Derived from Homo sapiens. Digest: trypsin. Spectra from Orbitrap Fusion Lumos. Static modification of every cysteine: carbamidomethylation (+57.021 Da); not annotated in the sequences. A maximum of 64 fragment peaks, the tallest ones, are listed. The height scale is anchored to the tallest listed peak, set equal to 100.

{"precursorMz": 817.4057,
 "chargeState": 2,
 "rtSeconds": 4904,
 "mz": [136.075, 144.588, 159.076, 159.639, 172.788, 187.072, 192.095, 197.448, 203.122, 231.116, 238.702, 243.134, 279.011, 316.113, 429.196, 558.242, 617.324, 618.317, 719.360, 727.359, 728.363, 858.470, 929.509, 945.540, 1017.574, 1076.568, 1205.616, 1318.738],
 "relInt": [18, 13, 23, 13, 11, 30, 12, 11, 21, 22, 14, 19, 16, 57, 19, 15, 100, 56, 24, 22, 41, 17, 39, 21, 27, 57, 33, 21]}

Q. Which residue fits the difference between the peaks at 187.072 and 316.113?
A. The gap is 129.041, which matches glutamate (E), residue mass 129.043.

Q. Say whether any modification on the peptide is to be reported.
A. No.

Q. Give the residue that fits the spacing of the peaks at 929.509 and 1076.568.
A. A difference of 147.059 is observed; it matches phenylalanine (F), residue mass 147.068.

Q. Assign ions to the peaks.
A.
- 617.324: y6
- 858.470: y8
- 929.509: y9
- 1076.568: y10
- 1205.616: y11
- 187.072: b2
- 316.113: b3
- 429.196: b4
- 558.242: b5
- 728.363: y7-NH3
- 159.076: a2
- 243.134: EL internal

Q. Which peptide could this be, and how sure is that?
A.
1) DAELEFAIQPNTTGK, probability 99%

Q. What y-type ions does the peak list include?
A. y6, y8, y9, y10 and y11.